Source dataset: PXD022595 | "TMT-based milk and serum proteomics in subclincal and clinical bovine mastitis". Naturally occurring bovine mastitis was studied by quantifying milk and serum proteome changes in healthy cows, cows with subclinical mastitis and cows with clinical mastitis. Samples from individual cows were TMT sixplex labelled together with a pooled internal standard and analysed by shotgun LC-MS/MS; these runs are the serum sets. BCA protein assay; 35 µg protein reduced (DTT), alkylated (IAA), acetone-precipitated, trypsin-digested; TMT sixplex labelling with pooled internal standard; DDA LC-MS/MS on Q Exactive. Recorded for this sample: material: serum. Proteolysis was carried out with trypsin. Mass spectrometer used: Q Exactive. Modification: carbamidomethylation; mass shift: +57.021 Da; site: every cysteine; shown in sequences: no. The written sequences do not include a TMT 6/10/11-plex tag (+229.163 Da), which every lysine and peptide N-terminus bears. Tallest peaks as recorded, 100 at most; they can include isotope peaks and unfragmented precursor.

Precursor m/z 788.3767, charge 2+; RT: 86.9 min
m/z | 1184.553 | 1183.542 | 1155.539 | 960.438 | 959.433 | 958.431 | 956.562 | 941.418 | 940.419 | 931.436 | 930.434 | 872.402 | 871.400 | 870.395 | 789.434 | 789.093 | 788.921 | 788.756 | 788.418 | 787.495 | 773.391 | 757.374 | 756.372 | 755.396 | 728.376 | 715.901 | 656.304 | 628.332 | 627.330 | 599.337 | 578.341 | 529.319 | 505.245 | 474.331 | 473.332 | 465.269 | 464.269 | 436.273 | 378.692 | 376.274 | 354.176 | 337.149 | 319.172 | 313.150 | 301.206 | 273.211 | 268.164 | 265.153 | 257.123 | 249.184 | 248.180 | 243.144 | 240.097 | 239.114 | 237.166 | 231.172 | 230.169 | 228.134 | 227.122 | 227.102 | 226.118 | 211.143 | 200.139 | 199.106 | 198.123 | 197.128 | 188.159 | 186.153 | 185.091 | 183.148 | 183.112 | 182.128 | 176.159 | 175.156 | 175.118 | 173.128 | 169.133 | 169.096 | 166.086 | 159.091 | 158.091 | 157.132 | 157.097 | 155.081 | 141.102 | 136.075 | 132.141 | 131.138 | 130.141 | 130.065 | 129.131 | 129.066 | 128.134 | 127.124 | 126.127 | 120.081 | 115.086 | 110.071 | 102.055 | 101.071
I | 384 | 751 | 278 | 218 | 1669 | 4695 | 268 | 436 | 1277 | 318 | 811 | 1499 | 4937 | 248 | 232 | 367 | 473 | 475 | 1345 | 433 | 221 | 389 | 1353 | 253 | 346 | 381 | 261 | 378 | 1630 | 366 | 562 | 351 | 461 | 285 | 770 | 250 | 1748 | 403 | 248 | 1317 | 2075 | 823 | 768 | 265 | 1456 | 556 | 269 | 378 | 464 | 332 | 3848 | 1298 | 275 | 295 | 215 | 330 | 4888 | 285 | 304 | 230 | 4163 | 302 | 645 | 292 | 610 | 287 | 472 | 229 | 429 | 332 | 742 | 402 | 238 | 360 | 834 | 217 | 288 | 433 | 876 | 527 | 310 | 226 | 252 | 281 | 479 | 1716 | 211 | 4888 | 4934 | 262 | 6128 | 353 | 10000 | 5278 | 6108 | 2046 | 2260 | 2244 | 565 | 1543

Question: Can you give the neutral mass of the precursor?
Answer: Mass (neutral) 1574.739 Da, computed as (m/z − 1.00728) × 2.

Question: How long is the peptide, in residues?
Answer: 11 residues.

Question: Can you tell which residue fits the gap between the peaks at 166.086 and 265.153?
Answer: The spacing of 99.067 matches valine (V), whose residue mass is 99.068.

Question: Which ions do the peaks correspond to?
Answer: y1 +F (166.086), y2 +V (265.153), b1 +A (301.206), b2 +Y (464.269), b3 +Y (627.330), b4 +E (756.372), b5 +D (871.400), b6 +S (958.431), b8 +PQ (1183.542), b6-H2O (940.419), a1 (273.211), a2 (436.273), a3 (599.337), a4 (728.376), a6 (930.434), a8 (1155.539), int. SPQ (313.150), int. PQQ (354.176), Q immonium (101.071), E immonium (102.055), F immonium (120.081), Y immonium (136.075), cleaved tag (230.169), reporter (126.127), reporter (127.124), reporter (128.134), reporter (129.131), reporter (130.141), reporter (131.138), reporter+i (132.141), cleaved tag+i (231.172), b2+i (465.269), b3+i (628.332), b4+i (757.374), b5+i (872.402), a6+i (931.436), b6-H2O+i (941.418), b6+i (959.433), b6+2i (960.438), b8+i (1184.553)

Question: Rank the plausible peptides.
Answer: AYYEDSPQQVF
Match confidence: 0.99

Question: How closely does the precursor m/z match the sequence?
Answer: By calculation the m/z is 788.3801, which means an error of -4.3 ppm.

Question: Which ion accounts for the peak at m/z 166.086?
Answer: m/z 166.086 = y1; the last residue (F), charge 1+.

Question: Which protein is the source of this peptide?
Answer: Complement C3 (C3, Q2UVX4), residues 207 to 217.

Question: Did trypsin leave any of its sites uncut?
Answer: The peptide contains none.